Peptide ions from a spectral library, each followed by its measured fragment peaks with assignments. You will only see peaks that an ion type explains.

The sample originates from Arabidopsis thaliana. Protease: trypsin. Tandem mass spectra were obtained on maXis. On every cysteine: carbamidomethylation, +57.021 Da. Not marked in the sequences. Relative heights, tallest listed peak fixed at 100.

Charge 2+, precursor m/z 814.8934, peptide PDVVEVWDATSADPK
213.086 (int. 14) b2
244.166 (int. 43) y2
312.155 (int. 91) b3
341.178 (int. 14) y3-18
383.229 (int. 23) a4
411.223 (int. 69) b4
427.251 (int. 12) VVEV internal
512.272 (int. 15) a5
540.266 (int. 98) b5
611.339 (int. 34) a6
621.323 (int. 15) b6-18
639.333 (int. 71) b6
689.347 (int. 32) y7
804.370 (int. 36) y8
825.409 (int. 12) b7
990.455 (int. 100) y9
1089.522 (int. 68) y10
1218.560 (int. 77) y11
1317.630 (int. 31) y12
Match probability: 99%

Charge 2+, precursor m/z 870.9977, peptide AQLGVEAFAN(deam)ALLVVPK
244.165 (int. 67) y2
313.186 (int. 33) b3
343.235 (int. 90) y3
399.227 (int. 40) LGVE internal
442.305 (int. 28) y4
555.388 (int. 34) y5
570.323 (int. 29) a6
598.328 (int. 47) b6
771.441 (int. 34) y15^2+
854.533 (int. 90) y8
862.491 (int. 38) precursor-17^2+
925.570 (int. 91) y9
1072.644 (int. 75) y10
1143.675 (int. 49) y11
1272.722 (int. 100) y12
1428.825 (int. 53) y14
Match probability: 95%